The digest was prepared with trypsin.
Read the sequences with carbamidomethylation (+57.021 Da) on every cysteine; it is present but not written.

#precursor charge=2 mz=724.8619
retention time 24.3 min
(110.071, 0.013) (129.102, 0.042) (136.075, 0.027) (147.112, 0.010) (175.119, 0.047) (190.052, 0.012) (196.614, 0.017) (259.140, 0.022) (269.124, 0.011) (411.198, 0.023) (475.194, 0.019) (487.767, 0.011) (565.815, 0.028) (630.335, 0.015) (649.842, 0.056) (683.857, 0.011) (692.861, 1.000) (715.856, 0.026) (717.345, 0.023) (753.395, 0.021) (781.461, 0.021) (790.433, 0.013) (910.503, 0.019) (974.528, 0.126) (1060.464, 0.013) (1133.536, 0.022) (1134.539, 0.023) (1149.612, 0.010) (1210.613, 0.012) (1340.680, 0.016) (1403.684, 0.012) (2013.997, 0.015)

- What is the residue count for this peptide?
  It contains 13 residues.

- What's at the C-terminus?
  Arginine [R].

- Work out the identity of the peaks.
  y1 (175.119), b1 (190.052), y2-17 (259.140), b3-64 (411.198), b3 (475.194), y10^2 (487.767), y11^2 (565.815), y12^2 (630.335), prec-64^2 (692.861), prec-18^2 (715.856), y8 (790.433), y10 (974.528), b10 (1060.464)

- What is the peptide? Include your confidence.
  [Acetyl]-M[Oxidation]ERPSAAASTLTR
Certainty: very high
Not ruled out: none found

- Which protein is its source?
  Uncharacterized protein (SMACR_05010, A0A8S9A424), residues 1 to 13.

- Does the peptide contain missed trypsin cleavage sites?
  None.

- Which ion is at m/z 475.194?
  It is b3 at m/z 475.194: the first 3 residues (MER), charge 1+.

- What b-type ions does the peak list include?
  b1, b3 and b10.